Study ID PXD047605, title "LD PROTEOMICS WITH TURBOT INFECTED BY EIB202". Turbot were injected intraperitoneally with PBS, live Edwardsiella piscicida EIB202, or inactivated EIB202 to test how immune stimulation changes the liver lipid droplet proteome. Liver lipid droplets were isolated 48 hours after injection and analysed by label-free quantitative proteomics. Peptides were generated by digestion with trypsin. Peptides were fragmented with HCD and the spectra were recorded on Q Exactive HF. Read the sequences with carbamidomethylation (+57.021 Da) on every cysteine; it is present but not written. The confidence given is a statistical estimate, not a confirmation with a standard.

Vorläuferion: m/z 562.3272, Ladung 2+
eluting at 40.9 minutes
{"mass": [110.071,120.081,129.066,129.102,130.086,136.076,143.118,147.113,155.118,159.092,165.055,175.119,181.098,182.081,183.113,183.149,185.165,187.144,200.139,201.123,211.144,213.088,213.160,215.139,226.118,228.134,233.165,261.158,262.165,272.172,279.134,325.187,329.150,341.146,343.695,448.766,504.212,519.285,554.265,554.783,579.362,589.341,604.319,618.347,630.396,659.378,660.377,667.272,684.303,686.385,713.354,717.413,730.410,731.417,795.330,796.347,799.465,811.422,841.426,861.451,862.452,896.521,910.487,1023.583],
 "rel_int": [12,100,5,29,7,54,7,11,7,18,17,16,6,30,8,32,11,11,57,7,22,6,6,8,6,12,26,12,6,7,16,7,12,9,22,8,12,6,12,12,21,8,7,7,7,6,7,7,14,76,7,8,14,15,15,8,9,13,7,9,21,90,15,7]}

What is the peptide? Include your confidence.
NLPLPETAIR, near certain, 99%

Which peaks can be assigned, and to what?
  175.119 y1
  200.139 a2
  228.134 b2
  325.187 b3
  343.695 y6 2+
  448.766 y8 2+
  589.341 y5
  686.385 y6
  799.465 y7
  896.521 y8

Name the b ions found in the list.
b2 and b3.

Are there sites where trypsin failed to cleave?
Zero.